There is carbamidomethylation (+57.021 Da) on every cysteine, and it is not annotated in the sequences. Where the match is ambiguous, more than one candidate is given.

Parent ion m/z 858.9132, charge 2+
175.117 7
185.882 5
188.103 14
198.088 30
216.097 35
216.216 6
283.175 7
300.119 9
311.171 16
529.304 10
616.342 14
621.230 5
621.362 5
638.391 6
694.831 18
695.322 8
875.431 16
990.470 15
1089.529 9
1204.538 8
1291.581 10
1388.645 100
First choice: NTIPSDVDCVSPSGIR (prob. 0.99)
Molecular formula: C70H117N21O27S | Intensity explained: 86% | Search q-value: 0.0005 | Measured neutral mass: 1715.812 Da
Peak assignments: y1 = 175.117 | a2 = 188.103 | b2-H2O = 198.088 | b2 = 216.097 | PSD internal = 300.119 | b3-H2O = 311.171 | y5 = 529.304 | y6 = 616.342 | y13^2 = 694.831 | y8 = 875.431 | y9 = 990.470 | y10 = 1089.529 | y12 = 1291.581 | y13 = 1388.645

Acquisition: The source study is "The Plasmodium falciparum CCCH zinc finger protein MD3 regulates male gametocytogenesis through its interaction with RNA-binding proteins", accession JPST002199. Experimental condition: organism: Plasmodium falciparum. Protein digestion was performed with trypsin. For these spectra the fragmentation method was HCD.